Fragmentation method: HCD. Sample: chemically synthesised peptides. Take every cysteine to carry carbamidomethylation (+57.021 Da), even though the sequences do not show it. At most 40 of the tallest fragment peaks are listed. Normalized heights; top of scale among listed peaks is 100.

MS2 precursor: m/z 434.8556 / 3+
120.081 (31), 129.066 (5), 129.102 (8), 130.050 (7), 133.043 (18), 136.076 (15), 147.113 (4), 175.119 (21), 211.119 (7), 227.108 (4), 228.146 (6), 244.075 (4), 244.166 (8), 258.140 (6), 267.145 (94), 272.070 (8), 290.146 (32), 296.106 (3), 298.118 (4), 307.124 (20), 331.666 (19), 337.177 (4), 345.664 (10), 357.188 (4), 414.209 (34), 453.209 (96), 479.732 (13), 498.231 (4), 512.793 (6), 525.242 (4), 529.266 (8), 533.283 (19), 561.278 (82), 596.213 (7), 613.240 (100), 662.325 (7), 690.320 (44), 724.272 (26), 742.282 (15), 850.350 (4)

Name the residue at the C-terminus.
Arginine (R)

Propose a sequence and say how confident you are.
AREGFECYDR 99%

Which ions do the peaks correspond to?
175.12 y1 +R, 290.15 y2 +D, 453.21 y3 +Y, 227.11 y3(2+), 613.24 y4 +C, 307.12 y4(2+), 742.28 y5 +E, 228.15 b2 +AR, 357.19 b3 +E, 414.21 b4 +G, 561.28 b5 +F, 690.32 b6 +E, 345.66 b6(2+), 850.35 b7 +C, 596.21 y4-NH3, 298.12 y4-H2O(2+), 724.27 y5-H2O, 211.12 b2-NH3, 533.28 a5, 662.33 a6, 120.08 F immonium, 133.04 C(cam) immonium, 136.08 Y immonium

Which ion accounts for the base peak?
The signal at m/z 613.240 corresponds to y4, namely the last 4 residues (CYDR), charge 1+.

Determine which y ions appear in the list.
y1, y2, y3, y4 and y5.

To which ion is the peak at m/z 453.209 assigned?
The signal at m/z 453.209 corresponds to y3, namely the last 3 residues (YDR), charge 1+.

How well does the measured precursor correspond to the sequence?
Calculated m/z: 434.8559; error: -0.7 ppm.